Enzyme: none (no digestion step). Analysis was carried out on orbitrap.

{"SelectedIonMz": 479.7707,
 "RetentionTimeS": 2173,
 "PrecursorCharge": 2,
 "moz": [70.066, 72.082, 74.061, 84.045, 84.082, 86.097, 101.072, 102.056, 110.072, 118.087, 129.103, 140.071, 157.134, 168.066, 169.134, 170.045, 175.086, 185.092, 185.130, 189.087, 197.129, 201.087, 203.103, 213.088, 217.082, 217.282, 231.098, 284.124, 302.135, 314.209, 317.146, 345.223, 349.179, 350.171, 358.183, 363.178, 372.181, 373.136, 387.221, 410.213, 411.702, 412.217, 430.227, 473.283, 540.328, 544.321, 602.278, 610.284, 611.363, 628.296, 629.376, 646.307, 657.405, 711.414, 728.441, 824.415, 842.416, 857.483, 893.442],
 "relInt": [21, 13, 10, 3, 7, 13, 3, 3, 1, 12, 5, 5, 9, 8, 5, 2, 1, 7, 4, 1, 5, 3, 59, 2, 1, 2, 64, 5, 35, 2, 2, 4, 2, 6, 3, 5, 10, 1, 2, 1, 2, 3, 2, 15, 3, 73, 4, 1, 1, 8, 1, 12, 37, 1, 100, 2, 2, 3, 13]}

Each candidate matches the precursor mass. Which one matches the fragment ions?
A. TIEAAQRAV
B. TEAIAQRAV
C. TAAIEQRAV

Best fit: B
Compare the matched b and y ions: 5 for A, 9 for B and 4 for C.

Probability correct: 0.99
Fragment assignments: imm(V) 72.082, a1 74.061, imm(E-H2O) 84.045, imm(L/I) 86.097, imm(Q) 101.072, imm(E) 102.056, y1 118.087, internal AI-CO 157.134, internal AI 185.130, internal EA 201.087, a2 203.103, b2-H2O 213.088, b2 231.098, b3-H2O 284.124, b3 302.135, y3 345.223, y4 473.283, y5 544.321, y6 657.405, y7-NH3 711.414, y7 728.441, y8 857.483